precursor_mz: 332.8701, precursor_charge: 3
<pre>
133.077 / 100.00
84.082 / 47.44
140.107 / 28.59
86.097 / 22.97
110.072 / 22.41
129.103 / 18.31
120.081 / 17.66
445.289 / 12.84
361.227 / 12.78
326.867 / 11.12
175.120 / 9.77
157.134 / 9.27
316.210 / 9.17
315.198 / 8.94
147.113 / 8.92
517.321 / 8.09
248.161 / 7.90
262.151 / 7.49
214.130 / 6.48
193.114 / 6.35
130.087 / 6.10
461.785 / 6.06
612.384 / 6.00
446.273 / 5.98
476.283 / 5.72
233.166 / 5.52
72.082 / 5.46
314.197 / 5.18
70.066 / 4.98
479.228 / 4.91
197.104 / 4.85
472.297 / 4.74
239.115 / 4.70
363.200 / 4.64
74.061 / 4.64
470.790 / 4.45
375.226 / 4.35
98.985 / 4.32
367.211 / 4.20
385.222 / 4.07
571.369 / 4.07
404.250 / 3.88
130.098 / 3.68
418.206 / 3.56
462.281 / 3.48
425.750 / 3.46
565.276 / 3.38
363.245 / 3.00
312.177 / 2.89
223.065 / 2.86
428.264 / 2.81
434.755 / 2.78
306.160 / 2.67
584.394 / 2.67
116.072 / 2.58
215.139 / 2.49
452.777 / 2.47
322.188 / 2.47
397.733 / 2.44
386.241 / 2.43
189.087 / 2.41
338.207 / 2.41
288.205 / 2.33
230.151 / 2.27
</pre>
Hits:
#1 GRLTK[Propionyl]HTK - 90%
Modifications: propionylation on K5; Calculated monoisotopic mass: 995.5876 Da; Precursor mass error: +0.9 ppm; Matched intensity: 37%; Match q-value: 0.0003; From protein: Large ribosomal subunit protein eL36 (RPL36, Q9Y3U8); Protein positions: 31-38; Neutral mass: 995.588 Da; Residues the ladder does not order: G1-R2, L3-T4
Peak annotations:
| m/z | ion |
|---|---|
| 74.061 | y1++ |
| 84.082 | K-NH3 immonium |
| 86.097 | L/I immonium |
| 110.072 | H immonium |
| 116.072 | y2-NH3++ |
| 129.103 | y1-H2O+ |
| 130.087 | y1-NH3+ |
| 147.113 | y1+ |
| 193.114 | y3++ |
| 197.104 | b2-NH3+ |
| 214.130 | b2+ |
| 230.151 | y2-H2O+ |
| 248.161 | y2+ |
| 326.867 | precursor-H2O+++ |
| 367.211 | y3-H2O+ |
| 375.226 | b6++ |
| 385.222 | y3+ |
| 425.750 | b7++ |
| 428.264 | b4+ |
| 584.394 | a5+ |
| 612.384 | b5+ |

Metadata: Taxonomy: Homo sapiens. Experimental condition: strain: U2OS; material: cells (histone gel bands from total extract). Cleaved with trypsin. Instrument: Q Exactive HF, HCD.